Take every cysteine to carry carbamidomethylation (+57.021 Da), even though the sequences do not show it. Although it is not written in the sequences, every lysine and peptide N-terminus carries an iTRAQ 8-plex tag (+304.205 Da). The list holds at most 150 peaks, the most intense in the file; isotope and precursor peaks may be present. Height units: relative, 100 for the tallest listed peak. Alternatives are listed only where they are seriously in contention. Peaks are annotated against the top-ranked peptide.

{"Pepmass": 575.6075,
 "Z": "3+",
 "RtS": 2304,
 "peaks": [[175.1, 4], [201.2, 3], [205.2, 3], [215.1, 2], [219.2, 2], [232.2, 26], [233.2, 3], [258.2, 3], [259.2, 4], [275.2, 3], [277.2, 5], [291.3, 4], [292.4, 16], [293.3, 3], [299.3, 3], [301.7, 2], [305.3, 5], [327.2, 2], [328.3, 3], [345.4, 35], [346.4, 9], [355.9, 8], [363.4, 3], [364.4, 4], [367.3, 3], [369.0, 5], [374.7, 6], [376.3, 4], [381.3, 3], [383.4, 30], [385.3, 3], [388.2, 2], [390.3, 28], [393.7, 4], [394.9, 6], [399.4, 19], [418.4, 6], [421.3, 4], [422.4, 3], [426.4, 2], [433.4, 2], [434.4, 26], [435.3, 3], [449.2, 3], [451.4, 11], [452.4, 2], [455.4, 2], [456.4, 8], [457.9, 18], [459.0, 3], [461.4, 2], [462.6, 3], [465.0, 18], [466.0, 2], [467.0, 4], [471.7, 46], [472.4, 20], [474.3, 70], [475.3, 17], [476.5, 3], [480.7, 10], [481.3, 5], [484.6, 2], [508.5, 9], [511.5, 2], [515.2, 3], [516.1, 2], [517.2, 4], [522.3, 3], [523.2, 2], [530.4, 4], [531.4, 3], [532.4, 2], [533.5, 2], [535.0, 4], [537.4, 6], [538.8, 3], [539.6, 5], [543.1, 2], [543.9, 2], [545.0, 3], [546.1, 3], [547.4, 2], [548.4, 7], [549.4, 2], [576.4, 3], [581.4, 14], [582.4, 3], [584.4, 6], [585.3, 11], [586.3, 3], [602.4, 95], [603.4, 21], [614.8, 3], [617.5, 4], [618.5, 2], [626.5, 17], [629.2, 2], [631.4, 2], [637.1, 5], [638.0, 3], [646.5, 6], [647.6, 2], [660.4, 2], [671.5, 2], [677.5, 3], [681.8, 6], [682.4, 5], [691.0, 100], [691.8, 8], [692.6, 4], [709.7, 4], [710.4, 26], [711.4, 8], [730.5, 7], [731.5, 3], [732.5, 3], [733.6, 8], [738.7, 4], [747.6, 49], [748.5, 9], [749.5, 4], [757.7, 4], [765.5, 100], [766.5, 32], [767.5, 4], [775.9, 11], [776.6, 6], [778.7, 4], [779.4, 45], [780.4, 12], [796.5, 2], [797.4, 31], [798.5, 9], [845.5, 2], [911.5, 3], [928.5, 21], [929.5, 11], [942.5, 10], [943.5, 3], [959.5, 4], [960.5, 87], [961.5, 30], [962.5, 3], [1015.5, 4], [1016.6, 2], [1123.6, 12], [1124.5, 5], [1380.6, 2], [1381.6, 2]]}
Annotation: y1 = 175.1, y2 = 232.2, y3 = 345.4, y4 = 474.3, y5 = 602.4, y5^2 = 301.7, y6 = 765.5, y6^2 = 383.4, y7 = 928.5, y7^2 = 465.0, y8 = 1015.5, y8^2 = 508.5, b1 = 434.4, b2 = 581.4, b3 = 710.4, b4 = 797.4, b4^2 = 399.4, b5 = 960.5, b5^2 = 480.7, b6 = 1123.6, b7^2 = 626.5, b8^2 = 691.0, b9^2 = 747.6, b10^2 = 775.9, y5-17 = 585.3, b4-18 = 779.4, b5-18 = 942.5, b5-18^2 = 471.7, b1 13C = 435.3, y4 13C = 475.3, b2 13C = 582.4, y5-17 13C = 586.3, y5 13C = 603.4, b3 13C = 711.4, y6 13C = 766.5, b4-18 13C = 780.4, b4 13C = 798.5, y7 13C = 929.5, b5-18 13C = 943.5, b5 13C = 961.5, y8 13C = 1016.6, b6 13C = 1124.5
Call: EM[Oxidation]ESYYQEIGR
How sure: 99%
Modified residues: oxidation on M2
Calculated mass: 1723.8030 Da
Error: -1.4 ppm
Cleavages seen: 10 of 10
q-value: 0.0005
From protein: DNA 3'-5' helicase (Wrn, A0ABK0KWG5)
Neutral mass: 1723.801 Da

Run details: The sample was taken from Rattus rattus. Sample details: material: INS-1E insulinoma cells; strain: INS-1E. Digestion enzyme: trypsin. Fragmentation by CID; spectra measured on LTQ Orbitrap Velos. Fragments were measured at unit resolution, so match them within 0.5 m/z.